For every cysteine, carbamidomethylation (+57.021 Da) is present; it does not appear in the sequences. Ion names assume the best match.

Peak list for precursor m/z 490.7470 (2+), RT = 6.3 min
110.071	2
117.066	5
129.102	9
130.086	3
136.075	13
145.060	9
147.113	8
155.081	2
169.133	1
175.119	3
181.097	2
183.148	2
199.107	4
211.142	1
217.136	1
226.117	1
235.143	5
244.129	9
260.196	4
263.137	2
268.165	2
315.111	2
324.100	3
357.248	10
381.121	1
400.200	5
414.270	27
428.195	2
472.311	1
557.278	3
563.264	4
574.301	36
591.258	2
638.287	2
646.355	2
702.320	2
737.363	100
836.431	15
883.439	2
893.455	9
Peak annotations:
a2	117.066
y1-H2O	129.102
y1-NH3	130.086
imm. Y	136.075
b2	145.060
y1	147.113
internal GP	155.081
internal PL-CO	183.148
internal PL	211.142
b3-H2O	226.117
internal VY-CO	235.143
b3	244.129
y2	260.196
internal VY	263.137
internal GPL	268.165
internal CGP	315.111
internal YC	324.100
y3	357.248
internal YCG	381.121
y4	414.270
internal CGPL	428.195
y5-NH3	557.278
y5	574.301
y6	737.363
y7	836.431
y8	893.455
Leading candidate: SGVYCGPLK, 99%
Modifications: only the fixed ones; Formula: C43H69N11O13S; Theoretical neutral mass: 979.4797 Da; Error: -0.3 ppm; Matched intensity: 89%; Bond coverage: 8 of 8; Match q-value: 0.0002; Precursor neutral mass: 979.479 Da

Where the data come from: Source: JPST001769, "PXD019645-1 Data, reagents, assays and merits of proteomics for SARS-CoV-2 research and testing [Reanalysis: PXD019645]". Cleaved with trypsin. Data acquired on Orbitrap Fusion Lumos.